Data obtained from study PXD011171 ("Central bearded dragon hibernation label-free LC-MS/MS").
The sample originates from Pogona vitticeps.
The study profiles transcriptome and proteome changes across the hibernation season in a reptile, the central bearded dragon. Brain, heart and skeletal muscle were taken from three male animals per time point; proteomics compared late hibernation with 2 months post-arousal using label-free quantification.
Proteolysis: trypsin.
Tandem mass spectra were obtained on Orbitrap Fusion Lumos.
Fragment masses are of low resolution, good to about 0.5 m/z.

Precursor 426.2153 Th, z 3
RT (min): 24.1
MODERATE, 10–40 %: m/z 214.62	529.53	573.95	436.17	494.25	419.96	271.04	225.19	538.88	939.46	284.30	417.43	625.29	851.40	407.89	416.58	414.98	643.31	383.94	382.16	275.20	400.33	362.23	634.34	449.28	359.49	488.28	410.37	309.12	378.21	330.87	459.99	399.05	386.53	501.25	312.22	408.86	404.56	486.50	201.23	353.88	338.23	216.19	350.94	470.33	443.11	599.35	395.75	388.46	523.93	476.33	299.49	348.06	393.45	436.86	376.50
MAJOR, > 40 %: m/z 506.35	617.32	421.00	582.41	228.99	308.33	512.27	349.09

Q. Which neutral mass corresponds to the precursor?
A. It is 1275.624 Da, since (m/z − 1.00728) × 3 gives that value.

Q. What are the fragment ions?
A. y2 275.20, y3 362.23, y4 449.28, y4++ 225.19, y5 506.35, y6 634.34, y9 939.46, y9++ 470.33, y10++ 538.88, y11++ 582.41, b2 201.23, b3 338.23, b5 512.27, b6 643.31, b7++ 386.53, b8++ 414.98, y5-H2O 488.28, b5-H2O 494.25

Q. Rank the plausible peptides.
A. ISHSSMQGSSKK (0.99)